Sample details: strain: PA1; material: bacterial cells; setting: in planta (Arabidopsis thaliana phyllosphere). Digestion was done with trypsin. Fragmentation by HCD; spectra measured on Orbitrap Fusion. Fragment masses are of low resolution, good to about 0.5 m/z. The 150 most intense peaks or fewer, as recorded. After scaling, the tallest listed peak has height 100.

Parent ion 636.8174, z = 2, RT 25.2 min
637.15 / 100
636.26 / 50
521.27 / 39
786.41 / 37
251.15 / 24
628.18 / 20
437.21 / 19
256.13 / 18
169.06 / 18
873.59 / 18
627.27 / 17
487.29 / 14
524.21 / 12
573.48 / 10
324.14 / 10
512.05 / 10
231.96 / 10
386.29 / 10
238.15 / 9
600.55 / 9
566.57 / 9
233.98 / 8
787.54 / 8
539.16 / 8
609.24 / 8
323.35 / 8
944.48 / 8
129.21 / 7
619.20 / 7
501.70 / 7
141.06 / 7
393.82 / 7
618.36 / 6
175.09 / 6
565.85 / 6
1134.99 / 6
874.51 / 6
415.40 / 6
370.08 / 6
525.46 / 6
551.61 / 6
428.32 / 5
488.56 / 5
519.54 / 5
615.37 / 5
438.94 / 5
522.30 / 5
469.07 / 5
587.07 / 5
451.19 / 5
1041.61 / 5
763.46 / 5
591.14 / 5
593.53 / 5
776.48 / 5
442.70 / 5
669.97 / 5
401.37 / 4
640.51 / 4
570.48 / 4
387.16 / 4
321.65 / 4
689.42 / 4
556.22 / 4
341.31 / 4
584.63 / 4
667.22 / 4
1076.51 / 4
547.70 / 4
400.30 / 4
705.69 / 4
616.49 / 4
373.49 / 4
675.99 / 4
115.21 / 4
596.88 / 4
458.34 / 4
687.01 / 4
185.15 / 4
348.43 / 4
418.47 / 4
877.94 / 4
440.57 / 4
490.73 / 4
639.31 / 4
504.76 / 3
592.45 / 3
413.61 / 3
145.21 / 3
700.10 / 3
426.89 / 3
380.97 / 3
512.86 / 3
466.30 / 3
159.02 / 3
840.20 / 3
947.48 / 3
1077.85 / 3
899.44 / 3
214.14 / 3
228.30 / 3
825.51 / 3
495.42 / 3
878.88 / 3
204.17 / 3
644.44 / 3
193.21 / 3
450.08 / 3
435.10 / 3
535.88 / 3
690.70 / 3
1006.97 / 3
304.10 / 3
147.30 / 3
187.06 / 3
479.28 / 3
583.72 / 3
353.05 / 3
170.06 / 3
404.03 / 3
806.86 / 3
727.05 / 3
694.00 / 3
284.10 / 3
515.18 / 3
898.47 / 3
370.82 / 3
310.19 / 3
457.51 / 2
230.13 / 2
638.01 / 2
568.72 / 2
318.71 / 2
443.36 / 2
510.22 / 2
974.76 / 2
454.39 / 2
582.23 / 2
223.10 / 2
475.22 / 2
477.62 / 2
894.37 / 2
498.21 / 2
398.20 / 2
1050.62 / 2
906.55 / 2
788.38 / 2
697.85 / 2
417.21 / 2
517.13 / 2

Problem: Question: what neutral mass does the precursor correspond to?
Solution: Neutral mass = 2 × (m/z − 1.00728) = 1271.620 Da.

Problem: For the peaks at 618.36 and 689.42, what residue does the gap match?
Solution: The residue matching the gap of 71.06 is alanine (A), residue mass 71.04.

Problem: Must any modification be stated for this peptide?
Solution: No, nothing to report.

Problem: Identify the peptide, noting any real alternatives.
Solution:
- SGSPASPAMTPAAK [firm, 99%]

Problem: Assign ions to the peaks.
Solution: y1 +K = 147.30 | y4 +PAA = 386.29 | y6 +MT = 618.36 | y7 +A = 689.42 | y9 +SP = 873.59 | y9^2+ = 437.21 | y10 +A = 944.48 | y11 +P = 1041.61 | y11^2+ = 521.27 | y13^2+ +GS = 593.53 | b2 +SG = 145.21 | b5 +SPA = 400.30 | b3-H2O = 214.14 | a3 = 204.17 | b6 or y5 = 487.29 | y8 or b9 = 786.41 | parent-H2O^2+ = 628.18 | y9 iso1 = 874.51

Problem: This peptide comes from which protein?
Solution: PepSY domain-containing protein (TK0001_2464, A0A2N9ANZ8), residues 236 to 249; number of other genes with the same peptide: 1.